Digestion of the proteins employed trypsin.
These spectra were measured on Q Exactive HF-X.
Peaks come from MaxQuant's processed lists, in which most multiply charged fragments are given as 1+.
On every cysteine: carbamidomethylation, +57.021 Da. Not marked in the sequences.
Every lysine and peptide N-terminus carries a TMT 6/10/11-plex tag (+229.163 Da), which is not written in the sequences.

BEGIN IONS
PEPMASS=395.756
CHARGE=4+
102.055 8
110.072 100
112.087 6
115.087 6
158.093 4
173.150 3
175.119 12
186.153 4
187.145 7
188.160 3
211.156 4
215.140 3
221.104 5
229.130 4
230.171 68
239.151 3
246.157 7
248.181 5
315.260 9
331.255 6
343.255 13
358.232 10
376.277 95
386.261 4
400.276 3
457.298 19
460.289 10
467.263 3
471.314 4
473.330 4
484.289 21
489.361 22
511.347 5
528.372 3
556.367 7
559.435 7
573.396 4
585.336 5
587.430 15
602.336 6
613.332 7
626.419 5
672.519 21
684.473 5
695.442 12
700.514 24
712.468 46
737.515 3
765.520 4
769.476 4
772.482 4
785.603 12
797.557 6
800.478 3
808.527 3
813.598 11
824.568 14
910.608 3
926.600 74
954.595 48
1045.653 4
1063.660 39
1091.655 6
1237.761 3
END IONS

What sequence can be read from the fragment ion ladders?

The precursor, m/z 395.756 with charge state 4+, has neutral mass 1578.995 Da.

We read the y series from the C-terminus, starting from water plus a proton (19.018):
y1 376.277: +357.259 = K(+229.16)
y2 489.361: +113.084 = L/I
y3 626.419: +137.058 = H
y(n) 1237.761: +611.342 = a gap, not read here
End of the y ladder to MH+: 342.24 = L/I with the terminal +229.16

Beginning at a proton (1.007), read the b ions from the N-terminus:
b1 343.255: +342.248 = L/I with the terminal +229.16
b2 457.298: +114.043 = N
b3 556.367: +99.069 = V
b4 712.468: +156.101 = R
b6 954.595: +242.127 = possibly E + L/I
b7 1091.655: +137.060 = H
Subtracting water and the last b ion from MH+: 470.34 = possibly K(+229.16) + L/I

These singly charged ions give only part of the sequence: LNVR{242.127}HLK. Each L may be isoleucine.

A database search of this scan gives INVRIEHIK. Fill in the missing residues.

242.127 = IE (calculated 242.127)
Whole peptide: calculated 1578.998 Da, measured 1578.995.

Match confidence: very high, 99%
Ions assigned: imm. H 110.072, y1 376.277, a6 926.600, intact tag 230.171, b6 954.595, b4 712.468, a7 1063.660, y2 489.361, b2 457.298, b1 343.255, b4-NH3 695.442, a1 315.260, imm. E 102.055, b3 556.367, b7 1091.655, imm. R-NH3 112.087, a4 684.473, y3 626.419, b5-NH3 808.527, a3 528.372, y8 1237.761